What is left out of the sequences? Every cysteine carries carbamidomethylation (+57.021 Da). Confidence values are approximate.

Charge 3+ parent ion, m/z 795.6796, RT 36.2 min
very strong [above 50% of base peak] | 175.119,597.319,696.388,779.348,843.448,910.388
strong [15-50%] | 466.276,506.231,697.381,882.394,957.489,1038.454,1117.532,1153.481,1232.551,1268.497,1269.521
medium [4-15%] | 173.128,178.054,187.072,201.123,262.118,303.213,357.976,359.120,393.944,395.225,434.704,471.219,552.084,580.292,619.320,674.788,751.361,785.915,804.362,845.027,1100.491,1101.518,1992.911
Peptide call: DAYRLCMQDDCNFVMYKR
Certainty: confident, 99%
Molecular formula: C100H153N29O31S4
Monoisotopic mass: 2384.0170 Da
Intensity explained: 79%
Bonds covered: 15 of 17
Protein: Mannose-specific lectin (LOC106597230, A0A1S3QW80)
Protein positions: 53-70
Species: Salmo salar
Fragment assignments:
m/z 696.388: y5+
m/z 597.319: y4+
m/z 779.348: b6+
m/z 175.119: y1+
m/z 843.448: y6+
m/z 910.388: b7+
m/z 1268.497: b10+
m/z 882.394: a7+
m/z 957.489: y7+
m/z 506.231: b4+
m/z 466.276: y3+
m/z 1117.532: y8+
m/z 1038.454: b8+
m/z 1153.481: b9+
m/z 1232.551: y9+
m/z 619.320: b5+
m/z 1100.491: y8-NH3+
m/z 580.292: y4-NH3+
m/z 187.072: b2+
m/z 359.120: QDD internal
m/z 303.213: y2+
m/z 262.118: NF internal

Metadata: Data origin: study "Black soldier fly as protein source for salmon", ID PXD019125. Material from Salmo salar was analysed. Sample details: material: skin mucus; time: 7 weeks of feeding. The protease used was trypsin. Instrument: Q Exactive, HCD.